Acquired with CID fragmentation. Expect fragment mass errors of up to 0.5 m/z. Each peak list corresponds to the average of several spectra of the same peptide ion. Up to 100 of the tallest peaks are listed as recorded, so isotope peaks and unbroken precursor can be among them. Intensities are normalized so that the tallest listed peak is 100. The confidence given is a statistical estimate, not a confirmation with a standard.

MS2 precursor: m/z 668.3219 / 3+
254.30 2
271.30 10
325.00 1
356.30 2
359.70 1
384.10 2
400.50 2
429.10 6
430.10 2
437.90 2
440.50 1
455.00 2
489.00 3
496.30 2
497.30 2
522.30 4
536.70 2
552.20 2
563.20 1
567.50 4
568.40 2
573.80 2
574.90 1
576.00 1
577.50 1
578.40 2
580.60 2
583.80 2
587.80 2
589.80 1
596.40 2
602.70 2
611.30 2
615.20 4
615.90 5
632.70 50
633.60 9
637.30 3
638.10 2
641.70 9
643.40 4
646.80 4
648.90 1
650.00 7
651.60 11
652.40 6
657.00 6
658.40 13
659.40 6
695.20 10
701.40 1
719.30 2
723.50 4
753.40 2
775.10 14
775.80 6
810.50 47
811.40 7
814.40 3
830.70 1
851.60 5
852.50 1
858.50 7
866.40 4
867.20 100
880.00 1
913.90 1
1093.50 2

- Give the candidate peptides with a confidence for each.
  - NGVIAC[Carbamidomethyl]SAGNHAQGVAYSAR: high, 99%

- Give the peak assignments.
  496.30 y4; 567.50 y5 +A; 723.50 y7 +GV; 851.60 y8 +Q; 615.90 y12²⁺; 651.60 y13²⁺ +A; 695.20 y14²⁺ +S; 775.10 y15²⁺ +C[Carbamidomethyl]; 810.50 y16²⁺ +A; 867.20 y17²⁺ +I; 271.30 b3 +NGV; 254.30 b3-NH3; 568.40 y5 13C; 852.50 y8 13C

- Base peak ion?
  The peak at m/z 867.20 is y17²⁺: the last 17 residues (IACSAGNHAQGVAYSAR), charge 2+.